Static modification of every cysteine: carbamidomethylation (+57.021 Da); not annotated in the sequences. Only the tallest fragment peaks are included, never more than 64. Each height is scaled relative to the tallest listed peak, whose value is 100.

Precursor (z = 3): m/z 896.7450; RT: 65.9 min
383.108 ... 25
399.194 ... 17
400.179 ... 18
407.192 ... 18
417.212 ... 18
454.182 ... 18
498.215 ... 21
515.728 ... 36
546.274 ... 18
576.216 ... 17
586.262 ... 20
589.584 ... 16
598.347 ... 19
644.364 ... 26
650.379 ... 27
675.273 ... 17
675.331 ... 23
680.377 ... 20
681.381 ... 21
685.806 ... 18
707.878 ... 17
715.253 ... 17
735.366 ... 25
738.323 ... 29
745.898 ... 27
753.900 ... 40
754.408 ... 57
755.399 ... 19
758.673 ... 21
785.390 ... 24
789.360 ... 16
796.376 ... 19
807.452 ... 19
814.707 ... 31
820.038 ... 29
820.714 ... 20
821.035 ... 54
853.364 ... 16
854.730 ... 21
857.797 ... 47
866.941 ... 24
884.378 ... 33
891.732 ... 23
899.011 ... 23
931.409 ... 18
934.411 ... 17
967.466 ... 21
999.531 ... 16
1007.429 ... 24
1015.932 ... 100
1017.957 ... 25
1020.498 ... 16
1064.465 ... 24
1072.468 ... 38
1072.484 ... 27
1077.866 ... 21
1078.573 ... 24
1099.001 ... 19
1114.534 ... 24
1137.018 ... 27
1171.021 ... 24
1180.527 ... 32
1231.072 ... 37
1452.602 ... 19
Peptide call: MVVSQIDGHMSGQMVEHLMNSVMK (prob. 0.60)
Precursor neutral mass: 2687.213 Da
Annotation:
383.108 ... 25 unassigned
399.194 ... 17 unassigned
400.179 ... 18 unassigned
407.192 ... 18 unassigned
417.212 ... 18 b4
454.182 ... 18 unassigned
498.215 ... 21 unassigned
515.728 ... 36 unassigned
546.274 ... 18 unassigned
576.216 ... 17 unassigned
586.262 ... 20 unassigned
589.584 ... 16 unassigned
598.347 ... 19 unassigned
644.364 ... 26 unassigned
650.379 ... 27 unassigned
675.273 ... 17 unassigned
675.331 ... 23 unassigned
680.377 ... 20 unassigned
681.381 ... 21 unassigned
685.806 ... 18 b13++
707.878 ... 17 unassigned
715.253 ... 17 unassigned
735.366 ... 25 unassigned
738.323 ... 29 unassigned
745.898 ... 27 unassigned
753.900 ... 40 unassigned
754.408 ... 57 unassigned
755.399 ... 19 unassigned
758.673 ... 21 unassigned
785.390 ... 24 unassigned
789.360 ... 16 unassigned
796.376 ... 19 unassigned
807.452 ... 19 unassigned
814.707 ... 31 unassigned
820.038 ... 29 y22+++
820.714 ... 20 unassigned
821.035 ... 54 unassigned
853.364 ... 16 unassigned
854.730 ... 21 unassigned
857.797 ... 47 unassigned
866.941 ... 24 unassigned
884.378 ... 33 unassigned
891.732 ... 23 unassigned
899.011 ... 23 unassigned
931.409 ... 18 unassigned
934.411 ... 17 unassigned
967.466 ... 21 b9
999.531 ... 16 unassigned
1007.429 ... 24 y18-NH3++
1015.932 ... 100 y18++
1017.957 ... 25 unassigned
1020.498 ... 16 unassigned
1064.465 ... 24 unassigned
1072.468 ... 38 unassigned
1072.484 ... 27 y19++
1077.866 ... 21 unassigned
1078.573 ... 24 unassigned
1099.001 ... 19 unassigned
1114.534 ... 24 unassigned
1137.018 ... 27 unassigned
1171.021 ... 24 y21-H2O++
1180.527 ... 32 unassigned
1231.072 ... 37 unassigned
1452.602 ... 19 unassigned

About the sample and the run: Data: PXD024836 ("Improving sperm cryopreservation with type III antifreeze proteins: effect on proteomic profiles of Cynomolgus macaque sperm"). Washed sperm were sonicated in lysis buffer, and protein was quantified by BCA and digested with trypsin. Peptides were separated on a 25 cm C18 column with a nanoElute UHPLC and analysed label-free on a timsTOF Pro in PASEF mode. The sample: organism: Macaca fascicularis; material: sperm. Protease: trypsin. Instrument = timsTOF Pro.